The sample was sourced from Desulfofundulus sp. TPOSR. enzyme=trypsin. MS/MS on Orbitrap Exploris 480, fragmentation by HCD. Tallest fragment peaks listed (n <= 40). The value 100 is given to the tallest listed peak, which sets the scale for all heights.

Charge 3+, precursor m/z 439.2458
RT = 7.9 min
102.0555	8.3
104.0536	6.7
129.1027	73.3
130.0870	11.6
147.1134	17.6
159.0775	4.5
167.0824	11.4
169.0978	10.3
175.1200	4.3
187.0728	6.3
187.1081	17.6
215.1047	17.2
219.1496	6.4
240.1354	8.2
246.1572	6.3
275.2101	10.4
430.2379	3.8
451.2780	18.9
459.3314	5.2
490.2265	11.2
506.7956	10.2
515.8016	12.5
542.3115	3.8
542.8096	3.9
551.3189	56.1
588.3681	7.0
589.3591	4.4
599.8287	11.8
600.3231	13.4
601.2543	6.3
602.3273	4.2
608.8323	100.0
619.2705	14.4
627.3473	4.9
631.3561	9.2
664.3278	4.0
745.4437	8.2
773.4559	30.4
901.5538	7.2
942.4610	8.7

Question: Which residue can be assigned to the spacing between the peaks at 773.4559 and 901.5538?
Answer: The difference is 128.0979, which corresponds to lysine (K), residue mass 128.0950.

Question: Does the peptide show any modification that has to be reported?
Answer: No, there is none to report.

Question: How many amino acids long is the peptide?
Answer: The peptide has 12 residues.

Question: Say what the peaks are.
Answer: y1+ +K = 147.1134, y2+ +K = 275.2101, y4+ +AL = 459.3314, y5+ +E = 588.3681, y7+ +GQ = 773.4559, y8+ +K = 901.5538, y8++ = 451.2780, y9++ +E = 515.8016, y10++ +A = 551.3189, y11++ +D = 608.8323, b2+ +VD = 215.1047, y1-H2O+ = 129.1027, y1-NH3+ = 130.0870, y9-H2O++ = 506.7956, y10-H2O++ = 542.3115, y10-NH3++ = 542.8096, y11-H2O++ = 599.8287, y11-NH3++ = 600.3231, a2+ = 187.1081, internal DA-CO = 159.0775, internal DA = 187.0728, immonium E = 102.0555

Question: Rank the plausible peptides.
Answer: VDAEKGQEALKK - confident, 99%

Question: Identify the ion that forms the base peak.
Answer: m/z 608.8323 corresponds to y11++, i.e. the last 11 residues (DAEKGQEALKK), charge 2+.

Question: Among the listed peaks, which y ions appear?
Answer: y1, y2, y4, y5, y7, y8, y9, y10 and y11.